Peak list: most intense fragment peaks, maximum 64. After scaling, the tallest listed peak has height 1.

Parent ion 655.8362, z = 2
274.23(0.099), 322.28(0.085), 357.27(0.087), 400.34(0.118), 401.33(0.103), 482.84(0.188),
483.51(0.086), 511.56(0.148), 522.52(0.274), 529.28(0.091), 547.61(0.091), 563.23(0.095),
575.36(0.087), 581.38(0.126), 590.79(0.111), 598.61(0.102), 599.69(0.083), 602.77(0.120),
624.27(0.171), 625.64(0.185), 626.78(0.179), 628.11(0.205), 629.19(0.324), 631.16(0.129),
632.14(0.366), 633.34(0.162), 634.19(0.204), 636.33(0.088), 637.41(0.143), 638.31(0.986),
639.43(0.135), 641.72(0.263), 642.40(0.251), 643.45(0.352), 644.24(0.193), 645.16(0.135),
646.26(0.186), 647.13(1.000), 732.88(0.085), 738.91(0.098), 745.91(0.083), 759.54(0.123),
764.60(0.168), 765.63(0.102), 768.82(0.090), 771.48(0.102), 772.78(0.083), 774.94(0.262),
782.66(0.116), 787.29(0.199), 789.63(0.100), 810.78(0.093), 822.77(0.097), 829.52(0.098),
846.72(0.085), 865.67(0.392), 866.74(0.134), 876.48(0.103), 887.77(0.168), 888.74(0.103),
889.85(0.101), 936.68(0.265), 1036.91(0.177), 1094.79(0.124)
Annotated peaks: y2 +FR = 322.28 | y4 +SL = 522.52 | y6 +LE = 764.60 | y7 +T = 865.67 | y8 +A = 936.68 | y10 +SA = 1094.79 | b8 = 789.63 | b9 +S = 876.48 | b4-H2O = 357.27 | b6-H2O = 529.28 | b7-H2O = 642.40 | b8-H2O = 771.48 | precursor-H2O^2 = 647.13 | y6 iso1 = 765.63 | y7 iso1 = 866.74
Sequence: TDSAATLESLFR
Estimated probability: 99%
PTMs: none; Chemical formula: C56H91N15O21; Calculated mass: 1309.6514 Da; Share of listed intensity explained: 29%; Backbone bonds with an ion: 7 of 11; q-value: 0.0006; Measured neutral mass: 1309.658 Da

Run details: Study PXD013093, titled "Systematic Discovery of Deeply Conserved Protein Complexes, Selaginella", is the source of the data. The sample was obtained from Selaginella moellendorffii. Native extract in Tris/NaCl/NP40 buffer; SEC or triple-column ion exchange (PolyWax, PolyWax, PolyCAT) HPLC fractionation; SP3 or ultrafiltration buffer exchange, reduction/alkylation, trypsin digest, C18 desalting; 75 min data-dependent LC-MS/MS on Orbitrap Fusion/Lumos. Experimental condition: run type: fraction series; material: green tissue; extract: native protein extract, size exclusion chromatography; fraction: SEC fraction 06. Digestion: trypsin. Mass spectrometer: Orbitrap Fusion Lumos. Fragments were measured at unit resolution, so match them within 0.5 m/z.